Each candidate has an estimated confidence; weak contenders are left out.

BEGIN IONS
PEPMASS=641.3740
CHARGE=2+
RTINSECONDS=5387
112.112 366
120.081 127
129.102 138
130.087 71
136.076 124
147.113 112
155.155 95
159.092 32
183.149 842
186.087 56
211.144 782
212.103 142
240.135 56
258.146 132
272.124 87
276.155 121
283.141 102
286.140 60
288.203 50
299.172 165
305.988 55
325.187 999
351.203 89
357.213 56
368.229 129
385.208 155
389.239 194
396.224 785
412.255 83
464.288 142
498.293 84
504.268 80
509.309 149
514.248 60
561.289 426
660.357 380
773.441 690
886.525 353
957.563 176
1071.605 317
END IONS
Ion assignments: a1 (112.112); y1-H2O (129.102); y1-NH3 (130.087); y1 (147.113); a2 (183.149); internal AN (186.087); b2 (211.144); y2-H2O (258.146); internal VGD (272.124); y2 (276.155); internal GDI (286.140); internal NAI (299.172); b3 (325.187); a4 (368.229); internal LVGD (385.208); y3 (389.239); b4 (396.224); internal NAIL (412.255); y4 (504.268); b5 (509.309); y5 (561.289); y6 (660.357); y7 (773.441); y8 (886.525); y9 (957.563); y10 (1071.605)
First choice: [Delta:H(2)C(2)]-IANAILVGDIEK
Posterior probability: 0.90
Calculated mass: 1280.7340 Da | Precursor error: -0.4 ppm | Bond coverage: 10 of 11 | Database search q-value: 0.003 | Residues the ladder does not order: I1-A2

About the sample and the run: Sampled organism(s): Clostridioides difficile 630. Sample details: strain: 630; material: spores; extract: total spore proteins, urea 8 M. The proteins underwent trypsin digestion. Note that the data were acquired on Q Exactive HF with HCD fragmentation.